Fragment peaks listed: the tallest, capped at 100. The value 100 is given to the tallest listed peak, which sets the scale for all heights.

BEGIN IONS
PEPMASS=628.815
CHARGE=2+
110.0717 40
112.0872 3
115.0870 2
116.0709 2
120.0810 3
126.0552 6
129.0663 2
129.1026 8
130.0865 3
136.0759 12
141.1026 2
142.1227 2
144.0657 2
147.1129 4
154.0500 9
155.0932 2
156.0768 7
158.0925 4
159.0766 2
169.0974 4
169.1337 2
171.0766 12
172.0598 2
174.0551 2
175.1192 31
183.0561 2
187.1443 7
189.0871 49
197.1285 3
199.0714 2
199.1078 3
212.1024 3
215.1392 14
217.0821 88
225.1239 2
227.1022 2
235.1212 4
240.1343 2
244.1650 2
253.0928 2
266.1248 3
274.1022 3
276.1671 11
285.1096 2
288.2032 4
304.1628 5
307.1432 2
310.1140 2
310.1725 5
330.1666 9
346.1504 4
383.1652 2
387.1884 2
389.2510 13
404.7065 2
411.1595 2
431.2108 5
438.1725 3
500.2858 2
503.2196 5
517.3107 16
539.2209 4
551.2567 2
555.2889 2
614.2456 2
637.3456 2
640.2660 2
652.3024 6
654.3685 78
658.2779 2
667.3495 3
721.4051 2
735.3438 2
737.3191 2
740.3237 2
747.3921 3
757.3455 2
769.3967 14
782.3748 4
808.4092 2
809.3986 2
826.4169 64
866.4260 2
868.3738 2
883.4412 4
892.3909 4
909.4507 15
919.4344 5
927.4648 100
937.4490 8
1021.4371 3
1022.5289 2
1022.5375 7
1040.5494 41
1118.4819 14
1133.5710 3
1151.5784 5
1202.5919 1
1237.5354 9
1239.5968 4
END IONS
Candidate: SELTGDHQLTR, probability 99%
Mods: none
Chemical formula: C51H85N17O20
Calculated mass: 1255.6157 Da
Matched intensity: 74%
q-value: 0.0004
Observed mass: 1255.615 Da
Peptide ends: one end was not made by the enzyme
Residues whose order the peaks leave open: S1-E2
Peak identities: 175.1192 y1 +R, 276.1671 y2 +T, 389.2510 y3 +L, 517.3107 y4 +Q, 654.3685 y5 +H, 769.3967 y6 +D, 826.4169 y7 +G, 927.4648 y8 +T, 1040.5494 y9 +L, 217.0821 b2 +SE, 330.1666 b3 +L, 431.2108 b4 +T, 740.3237 b7 +GDH, 868.3738 b8 +Q, 158.0925 y1-NH3, 500.2858 y4-NH3, 637.3456 y5-NH3, 808.4092 y7-H2O, 809.3986 y7-NH3, 404.7065 y7-H2O^2, 909.4507 y8-H2O, 1022.5375 y9-H2O, 1151.5784 y10-H2O, 199.0714 b2-H2O, 189.0871 a2, 159.0766 int(TG), 187.1443 int(LT-CO), 197.1285 int(LT-H2O), 215.1392 int(LT), 253.0928 int(DH), 266.1248 int(HQ), 274.1022 int(TGD), 310.1140 int(GDH), 387.1884 int(LTGD), 411.1595 int(TGDH), 438.1725 int(GDHQ), 110.0717 H immonium, 112.0872 R-NH3 immonium

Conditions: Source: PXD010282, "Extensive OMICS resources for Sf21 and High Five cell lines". Species in the dataset: Spodoptera frugiperda and Trichoplusia ni. Recorded for this sample: strain: Sf21; material: cells; extract: tryptic peptides, high pH reversed-phase prefractionated; method: MaxQuant Andromeda peak list, HCD FTMS. The protein sample was treated with trypsin for digestion. Charge deconvolution was applied to those fragments whose charge was readable.